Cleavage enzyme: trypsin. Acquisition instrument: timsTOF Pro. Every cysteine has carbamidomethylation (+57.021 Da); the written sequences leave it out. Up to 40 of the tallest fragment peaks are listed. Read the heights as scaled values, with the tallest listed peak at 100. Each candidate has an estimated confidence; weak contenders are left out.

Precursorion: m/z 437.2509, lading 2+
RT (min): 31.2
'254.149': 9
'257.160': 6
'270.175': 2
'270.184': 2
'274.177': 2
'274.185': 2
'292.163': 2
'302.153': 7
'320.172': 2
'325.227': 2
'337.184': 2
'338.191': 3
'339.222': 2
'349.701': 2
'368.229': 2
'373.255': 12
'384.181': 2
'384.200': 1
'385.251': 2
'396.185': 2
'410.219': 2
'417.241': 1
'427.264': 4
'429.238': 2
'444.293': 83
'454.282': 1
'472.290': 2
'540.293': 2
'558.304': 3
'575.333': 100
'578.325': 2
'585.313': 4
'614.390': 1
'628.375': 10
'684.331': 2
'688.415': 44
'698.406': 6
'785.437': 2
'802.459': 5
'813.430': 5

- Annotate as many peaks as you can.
  y5 at 575.333, y4 at 444.293, y6 at 688.415, y3 at 373.255, int. MAV at 302.153, y2-NH3 at 257.160, y7 at 802.459, y4-NH3 at 427.264, y5-NH3 at 558.304, y2 at 274.185, y7-NH3 at 785.437

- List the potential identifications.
  - ANIMAVVR (prob. 0.99)

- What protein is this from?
  DNA gyrase subunit A (gyrA, A0A0H3C8L4), residues 496 to 503.

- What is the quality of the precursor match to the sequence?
  m/z calculated: 437.2524. Resulting error: -3.4 ppm.

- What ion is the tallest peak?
  The peak at m/z 575.333 belongs to y5, i.e. the last 5 residues (MAVVR), charge 1+.

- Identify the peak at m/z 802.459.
  The ion observed at m/z 802.459 is y7. It represents the last 7 residues (NIMAVVR), charge 1+.